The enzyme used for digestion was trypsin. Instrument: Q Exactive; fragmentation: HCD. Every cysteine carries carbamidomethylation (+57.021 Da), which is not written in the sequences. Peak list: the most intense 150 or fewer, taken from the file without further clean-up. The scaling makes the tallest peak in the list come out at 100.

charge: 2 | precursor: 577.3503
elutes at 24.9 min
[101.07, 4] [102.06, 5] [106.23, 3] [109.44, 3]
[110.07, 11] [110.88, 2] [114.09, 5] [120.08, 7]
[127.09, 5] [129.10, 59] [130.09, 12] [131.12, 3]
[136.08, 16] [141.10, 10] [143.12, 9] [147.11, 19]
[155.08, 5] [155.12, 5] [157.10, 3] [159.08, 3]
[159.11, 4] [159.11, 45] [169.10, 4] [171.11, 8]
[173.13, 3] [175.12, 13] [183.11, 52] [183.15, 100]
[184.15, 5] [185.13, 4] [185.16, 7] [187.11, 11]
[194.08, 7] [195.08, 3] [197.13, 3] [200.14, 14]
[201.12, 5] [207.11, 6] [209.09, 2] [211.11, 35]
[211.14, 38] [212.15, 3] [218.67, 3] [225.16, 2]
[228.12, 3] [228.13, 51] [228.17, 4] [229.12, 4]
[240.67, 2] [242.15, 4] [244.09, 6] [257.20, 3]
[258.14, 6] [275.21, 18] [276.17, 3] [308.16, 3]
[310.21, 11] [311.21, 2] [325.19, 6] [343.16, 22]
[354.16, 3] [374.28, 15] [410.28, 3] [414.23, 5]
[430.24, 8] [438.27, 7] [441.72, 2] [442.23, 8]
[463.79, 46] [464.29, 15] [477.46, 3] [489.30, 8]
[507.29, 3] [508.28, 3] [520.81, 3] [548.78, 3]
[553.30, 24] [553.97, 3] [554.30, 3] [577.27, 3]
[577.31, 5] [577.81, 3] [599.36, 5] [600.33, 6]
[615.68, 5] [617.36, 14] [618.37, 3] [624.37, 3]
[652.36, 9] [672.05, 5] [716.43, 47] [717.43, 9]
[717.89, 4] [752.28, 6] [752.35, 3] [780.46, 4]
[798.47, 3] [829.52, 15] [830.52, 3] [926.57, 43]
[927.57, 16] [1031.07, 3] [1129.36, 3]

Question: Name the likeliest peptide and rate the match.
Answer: LNPIVQDVKK (prob. 99%)

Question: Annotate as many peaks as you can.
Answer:
  129.10 y1-18
  228.13 b2
  716.43 y6
  463.79 y8^2+
  926.57 y8
  211.11 b2-17
  553.30 int(PIVQD)
  343.16 int(VQD)
  147.11 y1
  275.21 y2
  927.57 y8 iso1
  829.52 y7
  464.29 y8^2+ iso1
  374.28 y3
  200.14 a2
  617.36 y5
  130.09 y1-17
  310.21 int(PIV)
  652.36 int(PIVQDV)
  717.43 y6 iso1
  442.23 int(VQDV)
  489.30 y4
  438.27 b4
  325.19 b3
  600.33 y5-17
  599.36 y5-18
  101.07 imm Q
  520.81 y9^2+
  830.52 y7 iso1
  257.20 y2-18
  618.37 y5 iso1
  410.28 a4
  308.16 b3-17
  554.30 int(PIVQD) iso1

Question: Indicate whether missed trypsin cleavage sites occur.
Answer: Uncut after K9; total 1.

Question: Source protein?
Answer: Inorganic pyrophosphatase (A0A1I8G0H3), residues 163 to 172; number of other genes with the same peptide: 4.

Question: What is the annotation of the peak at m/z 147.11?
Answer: The peak at m/z 147.11 is y1: the last residue (K), charge 1+.

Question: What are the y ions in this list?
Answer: y1, y2, y3, y4, y5, y6, y7, y8 and y9.